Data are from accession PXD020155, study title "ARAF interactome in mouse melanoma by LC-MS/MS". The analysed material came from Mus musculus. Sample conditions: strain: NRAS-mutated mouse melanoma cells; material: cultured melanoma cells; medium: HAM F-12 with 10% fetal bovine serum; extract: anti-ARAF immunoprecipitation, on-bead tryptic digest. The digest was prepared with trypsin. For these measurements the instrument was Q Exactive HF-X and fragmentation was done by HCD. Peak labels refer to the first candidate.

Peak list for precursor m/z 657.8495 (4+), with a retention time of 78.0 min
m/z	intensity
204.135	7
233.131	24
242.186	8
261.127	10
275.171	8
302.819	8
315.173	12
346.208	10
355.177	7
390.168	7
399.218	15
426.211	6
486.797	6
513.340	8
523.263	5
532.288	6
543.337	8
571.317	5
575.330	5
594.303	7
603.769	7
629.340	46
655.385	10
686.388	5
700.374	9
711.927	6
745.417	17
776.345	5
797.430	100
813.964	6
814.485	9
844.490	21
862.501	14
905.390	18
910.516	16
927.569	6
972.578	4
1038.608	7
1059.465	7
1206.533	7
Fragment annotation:
y2: 204.14
y3: 275.17
y4: 346.21
y5: 532.29
y6: 629.34
y6 2+: 315.17
y7: 700.37
y8: 797.43
y8 2+: 399.22
y9: 910.52
y10: 1038.61
y13 2+: 655.39
y14 2+: 711.93
y16 2+: 813.96
y17 2+: 862.50
y17 3+: 575.33
b2: 261.13
b3: 390.17
b6: 776.35
b7: 905.39
b9: 1059.47
b10: 1206.53
b10 2+: 603.77
a2: 233.13
internal-LK: 242.19
internal-APW: 355.18
internal-APWA: 426.21
internal-PAPWA: 523.26
internal-PAPWAA: 594.30
Hits: {"M(ox)LEEKEEPGFLTGLKIPAPWAAGK": "99%"}
Modified residues: oxidation on M1
Theoretical neutral mass: 2627.3669 Da
Precursor error: +0.8 ppm
Explained intensity: 80%
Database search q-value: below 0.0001
Measured neutral mass: 2627.369 Da
Stretches of unproven order: M1-L2, E4-E6, T12-L14, G23-K24